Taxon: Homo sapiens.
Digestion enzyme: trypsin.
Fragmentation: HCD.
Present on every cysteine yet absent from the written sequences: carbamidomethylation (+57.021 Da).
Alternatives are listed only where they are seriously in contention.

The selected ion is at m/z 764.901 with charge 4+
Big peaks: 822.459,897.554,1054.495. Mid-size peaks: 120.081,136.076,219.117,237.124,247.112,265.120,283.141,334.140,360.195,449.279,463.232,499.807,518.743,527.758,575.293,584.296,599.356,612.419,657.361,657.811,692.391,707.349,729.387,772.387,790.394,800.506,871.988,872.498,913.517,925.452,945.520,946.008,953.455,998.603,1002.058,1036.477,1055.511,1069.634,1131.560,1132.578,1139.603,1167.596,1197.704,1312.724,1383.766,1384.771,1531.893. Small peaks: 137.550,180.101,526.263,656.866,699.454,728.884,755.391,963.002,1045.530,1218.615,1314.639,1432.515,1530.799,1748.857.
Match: YTPRGAGSYTIM(ox)VLFADQATPTSPIRVK
Conf.: almost certain
Modified residues: oxidation on M12
Formula: C137H218N36O41S
Calculated mass: 3055.5801 Da
Explained intensity: 76%
Backbone bonds with an ion: 18 of 27
Protein match: Filamin-A (FLNA, P21333)
Explained peaks: 897.554: y8 | 822.459: y15^2 | 1054.495: b10 | 945.520: y17^2 | 657.811: b12^2 | 953.455: b9 | 136.076: Imm-Y | 449.279: y8^2 | 871.988: y16^2 | 913.517: y17-64^2 | 518.743: b10-18^2 | 1036.477: b10-18 | 790.394: b8 | 1167.596: b11 | 237.124: a2 | 692.391: y13^2 | 998.603: y9 | 575.293: b5 | 1069.634: y10 | 584.296: b11^2 | 247.112: b2-18 | 360.195: int(IM(ox)V) | 265.120: b2 | 1002.058: y18^2 | 499.807: y9^2 | 1384.771: y13+i | 527.758: b10^2 | 612.419: y5 | 1312.724: y12 | 1197.704: y11 | 1383.766: y13 | 334.140: int(FAD) | 800.506: y7 | 925.452: a9 | 707.349: b13^2 | 120.081: Imm-F | 772.387: b8-18 | 599.356: y11^2 | 1530.799: y14 | 656.866: y12^2 | 1314.639: b12 | 699.454: y6